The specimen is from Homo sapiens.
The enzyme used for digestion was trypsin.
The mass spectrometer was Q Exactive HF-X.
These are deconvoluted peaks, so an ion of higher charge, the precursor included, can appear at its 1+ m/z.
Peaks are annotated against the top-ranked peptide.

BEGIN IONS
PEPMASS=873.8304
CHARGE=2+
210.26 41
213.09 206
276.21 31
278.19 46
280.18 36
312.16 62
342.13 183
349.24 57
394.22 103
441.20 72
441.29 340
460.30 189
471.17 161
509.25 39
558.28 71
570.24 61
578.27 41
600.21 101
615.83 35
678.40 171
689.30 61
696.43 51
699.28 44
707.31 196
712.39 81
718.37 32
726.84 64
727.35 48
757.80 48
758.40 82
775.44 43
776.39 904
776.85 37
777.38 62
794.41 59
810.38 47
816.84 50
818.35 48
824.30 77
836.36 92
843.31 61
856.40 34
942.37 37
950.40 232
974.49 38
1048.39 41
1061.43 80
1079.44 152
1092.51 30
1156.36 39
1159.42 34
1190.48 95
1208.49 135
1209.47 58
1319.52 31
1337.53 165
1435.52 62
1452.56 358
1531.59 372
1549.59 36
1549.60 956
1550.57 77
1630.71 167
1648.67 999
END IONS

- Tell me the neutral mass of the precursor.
  First m/z − 1.00728, then × 2: 1745.646 Da.

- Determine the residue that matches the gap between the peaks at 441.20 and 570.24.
  That is a gap of 129.04, so it matches glutamate (E) (residue mass 129.04).

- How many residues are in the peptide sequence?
  The peptide has 14 residues.

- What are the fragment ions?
  280.18 = y2 +EK(+4.03), 394.22 = y3 +N, 509.25 = y4 +D, 1435.52 = y11, 824.30 = y13(2+) +PD, 312.16 = b3 +VPD, 441.20 = b4 +E, 570.24 = b5 +E, 699.28 = b6 +E, 942.37 = b8 +NE, 578.27 = y5-H3PO4, 707.31 = y6-H3PO4, 836.36 = y7-H3PO4, 950.40 = y8-H3PO4, 1079.44 = y9-H3PO4, 1159.42 = y9-H2O, 1208.49 = y10-H3PO4, 1337.53 = y11-H3PO4, 1452.56 = y12-H3PO4, 1549.60 = y13-H3PO4, 342.13 = internal PDE, 471.17 = internal PDEE, 600.21 = internal PDEEE

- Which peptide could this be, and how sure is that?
  VPDEEENEES(+79.97)DNEK(+4.03) [0.99]

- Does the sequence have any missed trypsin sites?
  No missed cleavages.

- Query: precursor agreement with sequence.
  A theoretical m/z of 873.8300 puts the error at +0.4 ppm.